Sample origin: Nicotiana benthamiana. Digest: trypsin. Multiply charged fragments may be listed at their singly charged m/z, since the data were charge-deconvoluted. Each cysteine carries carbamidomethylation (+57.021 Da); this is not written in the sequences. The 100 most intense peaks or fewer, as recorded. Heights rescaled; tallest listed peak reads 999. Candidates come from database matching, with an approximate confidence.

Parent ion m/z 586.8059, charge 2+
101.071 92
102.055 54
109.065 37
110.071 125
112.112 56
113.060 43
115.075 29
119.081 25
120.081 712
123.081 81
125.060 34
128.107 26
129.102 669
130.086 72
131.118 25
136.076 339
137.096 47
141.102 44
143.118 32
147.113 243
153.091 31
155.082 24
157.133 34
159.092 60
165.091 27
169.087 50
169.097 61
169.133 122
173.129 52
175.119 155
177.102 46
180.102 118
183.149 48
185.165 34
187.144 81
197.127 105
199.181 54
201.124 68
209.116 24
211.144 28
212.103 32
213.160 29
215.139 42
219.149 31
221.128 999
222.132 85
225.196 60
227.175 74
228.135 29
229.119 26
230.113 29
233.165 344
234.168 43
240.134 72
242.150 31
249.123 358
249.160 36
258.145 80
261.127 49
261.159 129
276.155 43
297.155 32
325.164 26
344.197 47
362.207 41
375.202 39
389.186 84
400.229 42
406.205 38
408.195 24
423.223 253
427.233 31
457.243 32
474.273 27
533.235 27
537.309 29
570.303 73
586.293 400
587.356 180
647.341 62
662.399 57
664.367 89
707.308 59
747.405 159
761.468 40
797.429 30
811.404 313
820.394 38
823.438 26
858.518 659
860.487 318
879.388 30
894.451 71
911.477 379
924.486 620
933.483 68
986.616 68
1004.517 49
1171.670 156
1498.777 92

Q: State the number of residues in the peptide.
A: Peptide length = 9 residues.

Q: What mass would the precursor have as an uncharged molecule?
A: It comes to 1171.597 Da, via (m/z − 1.00728) × 2.

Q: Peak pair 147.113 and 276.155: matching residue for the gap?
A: It works out to 129.042, which fits glutamate (E) (residue mass 129.043).

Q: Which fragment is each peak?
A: 101.071: Imm-Q | 102.055: Imm-E | 120.081: Imm-F | 129.102: y1-18 | 130.086: y1-17 | 147.113: y1 | 221.128: a2 | 222.132: a2 iso1 | 249.123: b2 | 258.145: y2-18 | 276.155: y2 | 344.197: b3-18 | 362.207: b3 | 389.186: internal LM[Oxidation]Q | 406.205: y6(2+) | 408.195: internal FLM[Oxidation] | 423.223: y3 | 647.341: y5-17 | 664.367: y5 | 747.405: y6-64 | 811.404: y6 | 860.487: y7-64 | 924.486: y7

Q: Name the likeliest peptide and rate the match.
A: {"TFLM[Oxidation]QIFEK": "high, 99%"}

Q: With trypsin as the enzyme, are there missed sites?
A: None present.

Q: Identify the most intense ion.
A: The peak at m/z 221.128 comes from a2, that is, the first 2 residues (TF), charge 1+, minus CO.

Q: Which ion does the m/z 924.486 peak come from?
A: m/z 924.486 is identified as y7, representing the last 7 residues (LMQIFEK), charge 1+.